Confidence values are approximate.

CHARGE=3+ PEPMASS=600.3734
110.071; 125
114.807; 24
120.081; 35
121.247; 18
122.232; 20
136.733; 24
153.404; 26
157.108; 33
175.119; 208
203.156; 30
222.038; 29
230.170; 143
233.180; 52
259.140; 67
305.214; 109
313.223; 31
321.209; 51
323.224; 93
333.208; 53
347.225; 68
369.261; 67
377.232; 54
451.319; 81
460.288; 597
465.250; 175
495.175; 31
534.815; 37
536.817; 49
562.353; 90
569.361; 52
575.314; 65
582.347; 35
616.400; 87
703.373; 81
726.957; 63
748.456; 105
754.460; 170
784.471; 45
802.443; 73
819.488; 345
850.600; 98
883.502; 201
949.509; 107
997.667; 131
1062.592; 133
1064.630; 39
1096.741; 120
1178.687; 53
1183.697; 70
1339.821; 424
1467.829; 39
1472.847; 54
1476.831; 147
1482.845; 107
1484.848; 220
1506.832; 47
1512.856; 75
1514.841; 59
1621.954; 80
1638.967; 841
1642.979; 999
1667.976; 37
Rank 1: (tmtpro)-K(tmtpro)LFVQDLATR [99%]
Calculated mass: 1798.0962 Da
Precursor mass error: +1.2 ppm
Bonds covered: 8 of 9
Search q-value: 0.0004
Protein match: Kinesin-1 heavy chain (Kif5b, Q61768)
Protein positions: 801-810
Taxon: Mus musculus
Neutral mass: 1798.098 Da
Residues the ladder does not order: A8-T9
Fragment assignments:
120.08,F immonium
157.11,y(1)-H2O
175.12,y(1)
259.14,y(2)-NH3
305.21,cleaved tag
369.26,b(1)++
460.29,y(4)
575.31,y(5)
703.37,y(6)
726.96,b(7)++
802.44,y(7)
850.60,b(2)
949.51,y(8)
997.67,b(3)
1062.59,y(9)
1096.74,b(4)
1339.82,b(6)

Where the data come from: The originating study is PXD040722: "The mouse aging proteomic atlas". Species: Mus musculus. Conditions of this sample: strain: C57BL/6J; genotype: wild type; mixed in run: ages 6, 15, 24 and 30 months. Peptides were generated by digestion with trypsin. For these measurements the instrument was Orbitrap Fusion Lumos.